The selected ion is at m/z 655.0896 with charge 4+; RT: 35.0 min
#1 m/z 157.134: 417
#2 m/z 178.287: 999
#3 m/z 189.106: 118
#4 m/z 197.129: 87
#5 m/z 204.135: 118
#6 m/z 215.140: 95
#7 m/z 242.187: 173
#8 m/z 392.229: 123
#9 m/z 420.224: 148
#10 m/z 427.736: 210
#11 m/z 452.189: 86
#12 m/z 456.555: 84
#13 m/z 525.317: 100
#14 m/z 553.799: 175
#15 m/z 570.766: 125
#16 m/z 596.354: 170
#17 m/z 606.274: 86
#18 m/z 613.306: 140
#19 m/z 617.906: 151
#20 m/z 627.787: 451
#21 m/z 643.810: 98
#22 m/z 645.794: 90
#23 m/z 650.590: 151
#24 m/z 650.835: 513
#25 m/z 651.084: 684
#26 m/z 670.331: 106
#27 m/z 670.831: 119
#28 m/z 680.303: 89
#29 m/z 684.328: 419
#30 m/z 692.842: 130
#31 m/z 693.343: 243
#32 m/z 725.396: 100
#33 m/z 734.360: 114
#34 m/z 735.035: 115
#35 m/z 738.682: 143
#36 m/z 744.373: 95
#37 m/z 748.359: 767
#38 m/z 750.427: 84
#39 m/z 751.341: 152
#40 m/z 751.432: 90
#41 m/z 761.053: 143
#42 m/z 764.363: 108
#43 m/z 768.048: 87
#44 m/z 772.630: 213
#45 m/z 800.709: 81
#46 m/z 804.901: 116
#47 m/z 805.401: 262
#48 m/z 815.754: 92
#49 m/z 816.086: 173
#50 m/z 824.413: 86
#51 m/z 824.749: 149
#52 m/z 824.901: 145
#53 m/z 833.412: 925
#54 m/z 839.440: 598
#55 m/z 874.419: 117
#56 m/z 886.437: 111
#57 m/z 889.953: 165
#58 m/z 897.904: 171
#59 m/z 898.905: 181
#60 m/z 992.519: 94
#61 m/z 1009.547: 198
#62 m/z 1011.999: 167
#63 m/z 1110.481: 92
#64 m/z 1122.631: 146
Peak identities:
y(2) +GK	204.135
y(5) +HAL	525.317
y(6) +A	596.354
y(7) +E	725.396
y(8) +N	839.440
y(8) 2+	420.224
y(10) +GI	1009.547
y(11) +L	1122.631
b(5)	613.306
b(7) +FN	874.419
b(9) 2+ +HE	570.766
b(10) 2+ +N	627.787
b(11) 2+ +L	684.328
b(11) 3+	456.555
b(12) 2+ +Q	748.359
b(13) 2+ +L	804.901
b(14) 2+ +G	833.412
b(15) 2+ +I	889.953
b(21) 3+	805.401
b(22) 3+ +G	824.413
y(10)-NH3	992.519
b(14)-NH3 2+	824.901
precursor-H2O 4+	650.590
precursor-NH3 4+	650.835
internal-NEAH	452.189
precursor-NH3 4+ 13C	651.084
b(22) 3+ 13C	824.749
Proposed sequence: VRNNEFNHENLQLGINEAHALGK (prob. 0.99)
Mods: none
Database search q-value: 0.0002
Protein: tRNA hydroxylation protein P (trhP, P76403)
Protein positions: 38-60
Taxon: Escherichia coli
Neutral mass: 2616.329 Da

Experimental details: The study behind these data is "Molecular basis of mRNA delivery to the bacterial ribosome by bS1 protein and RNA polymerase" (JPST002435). Biological source: Escherichia coli. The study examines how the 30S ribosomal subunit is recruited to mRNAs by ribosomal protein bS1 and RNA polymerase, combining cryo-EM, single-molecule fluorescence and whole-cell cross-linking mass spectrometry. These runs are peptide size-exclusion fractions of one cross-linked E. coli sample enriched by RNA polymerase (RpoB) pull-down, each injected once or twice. Sample conditions: fraction: peptide SEC fraction 8. enzyme=trypsin. Instrument used: Orbitrap Fusion Lumos. Fragmentation used: HCD.